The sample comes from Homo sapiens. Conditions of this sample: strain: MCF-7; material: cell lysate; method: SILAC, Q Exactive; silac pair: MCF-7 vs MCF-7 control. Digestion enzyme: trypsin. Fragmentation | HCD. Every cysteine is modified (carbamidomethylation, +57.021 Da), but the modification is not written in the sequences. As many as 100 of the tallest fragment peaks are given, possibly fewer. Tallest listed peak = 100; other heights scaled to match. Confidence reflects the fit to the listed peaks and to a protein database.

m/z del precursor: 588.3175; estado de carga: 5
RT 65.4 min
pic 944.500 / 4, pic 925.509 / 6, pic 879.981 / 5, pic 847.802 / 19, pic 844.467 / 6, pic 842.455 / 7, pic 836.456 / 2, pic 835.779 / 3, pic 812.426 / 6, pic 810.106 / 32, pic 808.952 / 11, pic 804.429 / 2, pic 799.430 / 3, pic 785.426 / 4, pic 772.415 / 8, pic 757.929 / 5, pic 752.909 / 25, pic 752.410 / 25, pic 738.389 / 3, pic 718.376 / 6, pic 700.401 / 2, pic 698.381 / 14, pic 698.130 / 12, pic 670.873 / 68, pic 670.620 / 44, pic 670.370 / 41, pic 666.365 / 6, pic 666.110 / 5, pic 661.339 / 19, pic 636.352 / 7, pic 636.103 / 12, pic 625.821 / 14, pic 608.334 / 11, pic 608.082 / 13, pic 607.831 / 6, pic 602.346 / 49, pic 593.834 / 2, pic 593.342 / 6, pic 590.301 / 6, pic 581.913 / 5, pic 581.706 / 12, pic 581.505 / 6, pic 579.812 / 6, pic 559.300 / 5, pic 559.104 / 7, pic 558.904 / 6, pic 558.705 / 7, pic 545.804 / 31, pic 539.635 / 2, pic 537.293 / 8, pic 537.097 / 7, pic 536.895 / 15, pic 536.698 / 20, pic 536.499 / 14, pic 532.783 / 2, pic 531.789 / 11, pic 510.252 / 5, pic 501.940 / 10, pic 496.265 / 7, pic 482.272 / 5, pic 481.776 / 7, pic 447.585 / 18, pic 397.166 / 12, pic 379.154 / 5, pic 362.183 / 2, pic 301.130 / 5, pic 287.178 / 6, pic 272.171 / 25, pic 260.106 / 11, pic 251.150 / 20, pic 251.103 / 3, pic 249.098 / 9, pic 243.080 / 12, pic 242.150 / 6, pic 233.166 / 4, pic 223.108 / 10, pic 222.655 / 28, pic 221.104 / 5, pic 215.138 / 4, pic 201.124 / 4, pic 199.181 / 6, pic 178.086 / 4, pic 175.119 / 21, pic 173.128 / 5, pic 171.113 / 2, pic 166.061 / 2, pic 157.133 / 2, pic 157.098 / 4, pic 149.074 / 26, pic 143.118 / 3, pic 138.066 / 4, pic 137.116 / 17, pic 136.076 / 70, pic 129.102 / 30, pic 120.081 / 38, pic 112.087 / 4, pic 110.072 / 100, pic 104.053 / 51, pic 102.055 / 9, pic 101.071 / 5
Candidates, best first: {"MQHLIAREAEAAIYHLQLFEELRR": 0.99}
Elemental formula: C131H209N39O36S | Bonds covered: 16 of 23 | Taxon: Homo sapiens
Fragment annotation:
  101.071 imm(Q)
  102.055 imm(E)
  104.053 imm(M)
  110.072 imm(H)
  112.087 imm(R-NH3)
  120.081 imm(F)
  136.076 imm(Y)
  175.119 y1
  222.655 y3 2+
  242.150 int. LQ
  243.080 b2-NH3
  251.150 int. HL
  260.106 b2
  287.178 y4 2+
  301.130 int. YH
  379.154 b3-H2O
  397.166 b3
  447.585 y10 3+
  481.776 y7 2+
  501.940 y11 3+
  510.252 b4
  536.499 y22 5+
  536.698 y22 5+ isotope
  536.895 y22 5+ 2nd isotope
  537.097 y22 5+ 3rd isotope
  537.293 y8-NH3 2+
  539.635 y12 3+
  545.804 y8 2+
  590.301 b10 2+
  593.342 y9-H2O 2+
  593.834 y9-NH3 2+
  602.346 y9 2+
  625.821 b11 2+
  661.339 b12 2+
  670.873 y10 2+
  752.410 y11 2+
  752.909 y11 2+ isotope
  772.415 y19 3+
  808.952 y12 2+
  810.106 y20 3+
  844.467 y13 2+
  847.802 y21 3+
  879.981 y14 2+
  944.500 y15 2+